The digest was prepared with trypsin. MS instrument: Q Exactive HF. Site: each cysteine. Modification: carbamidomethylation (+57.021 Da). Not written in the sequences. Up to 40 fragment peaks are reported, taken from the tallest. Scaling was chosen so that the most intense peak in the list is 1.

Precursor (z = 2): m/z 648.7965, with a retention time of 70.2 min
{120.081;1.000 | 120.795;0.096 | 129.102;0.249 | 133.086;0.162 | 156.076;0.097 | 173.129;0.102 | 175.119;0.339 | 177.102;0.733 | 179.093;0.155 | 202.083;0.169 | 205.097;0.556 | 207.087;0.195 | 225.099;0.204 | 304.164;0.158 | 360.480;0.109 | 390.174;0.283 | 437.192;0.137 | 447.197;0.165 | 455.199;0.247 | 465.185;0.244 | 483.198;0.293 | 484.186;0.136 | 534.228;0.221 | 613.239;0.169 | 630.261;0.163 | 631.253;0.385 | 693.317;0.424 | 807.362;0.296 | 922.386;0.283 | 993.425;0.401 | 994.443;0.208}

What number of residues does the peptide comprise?
Residues: 11.

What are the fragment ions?
mz,ion
120.08,imm F
175.12,y1
177.10,a2
205.10,b2
304.16,b3
693.32,y5
807.36,y6
922.39,y7
993.43,b9

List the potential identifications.
GFVADNPEYER
Assignment confidence: firm, 99%

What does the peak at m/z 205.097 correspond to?
The peak at m/z 205.097 is b2: the first 2 residues (GF), charge 1+.

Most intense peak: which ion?
m/z 120.081 = imm F; the immonium ion of phenylalanine.